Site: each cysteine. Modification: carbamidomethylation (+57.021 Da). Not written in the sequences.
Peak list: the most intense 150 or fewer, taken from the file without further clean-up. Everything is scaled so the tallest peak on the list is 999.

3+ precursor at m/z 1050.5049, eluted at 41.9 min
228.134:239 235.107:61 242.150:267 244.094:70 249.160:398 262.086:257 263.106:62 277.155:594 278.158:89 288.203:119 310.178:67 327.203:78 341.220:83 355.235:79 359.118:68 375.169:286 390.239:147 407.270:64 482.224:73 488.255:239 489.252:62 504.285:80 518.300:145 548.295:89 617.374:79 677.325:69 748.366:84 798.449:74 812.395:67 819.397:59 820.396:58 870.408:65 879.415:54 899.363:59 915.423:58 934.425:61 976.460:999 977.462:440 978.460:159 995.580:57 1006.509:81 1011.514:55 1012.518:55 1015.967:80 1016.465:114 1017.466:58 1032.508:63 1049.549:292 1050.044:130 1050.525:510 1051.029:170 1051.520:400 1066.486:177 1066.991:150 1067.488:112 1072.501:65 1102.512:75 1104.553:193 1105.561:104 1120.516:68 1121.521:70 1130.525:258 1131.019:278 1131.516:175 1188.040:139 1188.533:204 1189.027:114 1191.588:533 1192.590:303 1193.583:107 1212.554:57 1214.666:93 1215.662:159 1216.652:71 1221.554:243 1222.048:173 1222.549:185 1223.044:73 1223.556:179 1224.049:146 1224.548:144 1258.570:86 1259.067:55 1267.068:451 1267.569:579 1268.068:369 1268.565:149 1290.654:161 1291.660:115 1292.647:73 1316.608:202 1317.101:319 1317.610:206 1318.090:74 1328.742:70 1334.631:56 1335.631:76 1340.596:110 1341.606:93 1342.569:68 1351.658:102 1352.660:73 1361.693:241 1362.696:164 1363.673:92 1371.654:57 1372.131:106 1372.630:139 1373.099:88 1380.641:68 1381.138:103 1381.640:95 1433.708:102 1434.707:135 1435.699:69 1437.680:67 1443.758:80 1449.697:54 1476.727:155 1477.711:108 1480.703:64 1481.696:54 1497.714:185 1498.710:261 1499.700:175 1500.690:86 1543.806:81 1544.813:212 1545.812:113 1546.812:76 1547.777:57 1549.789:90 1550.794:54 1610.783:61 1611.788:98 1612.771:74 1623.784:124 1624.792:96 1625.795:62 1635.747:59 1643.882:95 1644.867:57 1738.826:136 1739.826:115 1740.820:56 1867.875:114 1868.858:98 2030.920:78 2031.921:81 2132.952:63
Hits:
1. YLIQVSADGATYEDFDAVSKPMAEMEIR: 90%
Mods: none
Elemental formula: C138H213N33O47S2
Theoretical neutral mass: 3148.4733 Da
Precursor error: +6.2 ppm
Matched intensity: 56%
Bond coverage: 22 of 27
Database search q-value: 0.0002
Stretches of unproven order: Y1-L2, S6-A7, G9-A10, M25-E26, I27-R28
Marked peaks: 228.134: int QV | 242.150: int IQ | 244.094: int ADG | 249.160: a2 | 277.155: b2 | 278.158: b2 13C | 288.203: y2 | 341.220: int IQV | 355.235: int LIQ | 390.239: b3 | 518.300: b4 | 548.295: y4 | 617.374: b5 | 677.325: y5 | 748.366: y6 | 812.395: y14^2+ | 879.415: y7 | 934.425: y16^2+ | 976.460: y8 | 977.462: y8 13C | 978.460: y8 13C2 | 1015.967: y17^2+ | 1016.465: y17^2+ 13C | 1066.486: y18^2+ | 1066.991: y18^2+ 13C | 1067.488: y18^2+ 13C2 | 1104.553: y9 | 1105.561: y9 13C | 1121.521: y20-H2O^2+ | 1130.525: y20^2+ | 1131.019: y20^2+ 13C | 1131.516: y20^2+ 13C2 | 1188.040: y21^2+ | 1188.533: y21^2+ 13C | 1189.027: y21^2+ 13C2 | 1191.588: y10 | 1192.590: y10 13C | 1258.570: y23-NH3^2+ | 1259.067: y23-NH3^2+ 13C | 1267.068: y23^2+ | 1267.569: y23^2+ 13C | 1268.068: y23^2+ 13C2 | 1268.565: y23^2+ 13C3 | 1290.654: y11 | 1291.660: y11 13C | 1316.608: y24^2+ | 1317.101: y24^2+ 13C | 1317.610: y24^2+ 13C2 | 1361.693: y12 | 1362.696: y12 13C | 1372.131: y25-NH3^2+ | 1372.630: y25-NH3^2+ 13C | 1380.641: y25^2+ | 1381.138: y25^2+ 13C | 1381.640: y25^2+ 13C2 | 1476.727: y13 | 1623.784: y14 | 1624.792: y14 13C | 1625.795: y14 13C2 | 1738.826: y15 | 1739.826: y15 13C | 1740.820: y15 13C2 | 1867.875: y16 | 2030.920: y17 | 2031.921: y17 13C

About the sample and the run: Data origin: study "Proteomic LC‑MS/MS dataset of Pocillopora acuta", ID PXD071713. The sample was taken from Pocillopora acuta. Protease: trypsin. Peptides were fragmented with HCD and the spectra were recorded on Q Exactive HF.